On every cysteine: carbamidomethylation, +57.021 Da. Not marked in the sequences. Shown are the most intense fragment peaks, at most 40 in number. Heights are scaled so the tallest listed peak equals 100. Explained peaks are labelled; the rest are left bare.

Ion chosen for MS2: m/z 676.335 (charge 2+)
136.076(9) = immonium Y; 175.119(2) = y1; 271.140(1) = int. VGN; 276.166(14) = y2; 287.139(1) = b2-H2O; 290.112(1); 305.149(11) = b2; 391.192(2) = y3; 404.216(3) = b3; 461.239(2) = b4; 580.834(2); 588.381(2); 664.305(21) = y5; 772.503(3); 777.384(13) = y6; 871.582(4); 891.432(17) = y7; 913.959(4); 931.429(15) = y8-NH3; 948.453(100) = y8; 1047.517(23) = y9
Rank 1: (+27.99)-LYVGNLSWDTR
Reliability: probable
Mods: formylation on the N-terminus
Chemical formula: C61H90N16O19
Share of listed intensity explained: 93%
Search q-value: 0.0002
From protein: RRM domain-containing protein (CHLRE_09g392350v5, A0A2K3DDE6)
Location: 5-15
Observed mass: 1350.655 Da
Residues whose order the peaks leave open: L1-Y2, S7-W8

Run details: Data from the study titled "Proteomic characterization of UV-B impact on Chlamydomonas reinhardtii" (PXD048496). Species sampled: Chlamydomonas reinhardtii. Sample conditions: material: cells, membrane-enriched pellet; treatment: control (UV-B blocked); time: 16 h; medium: High Salt Medium. Cleavage enzyme: trypsin. Measurements were performed with Q Exactive HF as the instrument.